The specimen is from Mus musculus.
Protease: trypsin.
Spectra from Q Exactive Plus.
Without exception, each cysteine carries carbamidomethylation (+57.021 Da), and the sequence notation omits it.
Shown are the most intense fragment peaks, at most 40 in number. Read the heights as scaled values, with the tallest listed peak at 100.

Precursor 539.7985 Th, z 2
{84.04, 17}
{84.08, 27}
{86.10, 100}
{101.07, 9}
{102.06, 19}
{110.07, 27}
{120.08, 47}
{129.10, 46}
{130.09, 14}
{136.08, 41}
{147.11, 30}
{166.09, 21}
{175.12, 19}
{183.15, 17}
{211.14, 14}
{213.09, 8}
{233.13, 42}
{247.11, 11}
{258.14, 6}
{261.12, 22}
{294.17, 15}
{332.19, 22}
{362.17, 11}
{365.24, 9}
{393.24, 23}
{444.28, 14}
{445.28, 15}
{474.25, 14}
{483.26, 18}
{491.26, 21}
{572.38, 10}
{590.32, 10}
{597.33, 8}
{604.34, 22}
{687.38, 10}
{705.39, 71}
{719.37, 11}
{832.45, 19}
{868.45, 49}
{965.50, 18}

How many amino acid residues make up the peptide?
Peptide length = 9 residues.

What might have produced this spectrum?
IPYTLSQTR
Est. probability: 99%

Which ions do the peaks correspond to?
Imm-Q-NH3 at 84.04 | Imm-L/I at 86.10 | Imm-Q at 101.07 | Imm-Y at 136.08 | y1 at 175.12 | a2 at 183.15 | b2 at 211.14 | internal PY-CO at 233.13 | internal PY at 261.12 | internal PYT at 362.17 | y8-H2O^2+ at 474.25 | y8^2+ at 483.26 | y4 at 491.26 | y5 at 604.34 | y6-H2O at 687.38 | y6 at 705.39 | y7 at 868.45 | y8 at 965.50

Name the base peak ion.
Assignment for m/z 86.10: Imm-L/I, i.e. the immonium ion of leucine or isoleucine.

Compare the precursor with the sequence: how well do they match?
theoretical_mz=539.7982; error=+0.5 ppm.

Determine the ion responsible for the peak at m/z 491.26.
The peak at m/z 491.26 is y4: the last 4 residues (SQTR), charge 1+.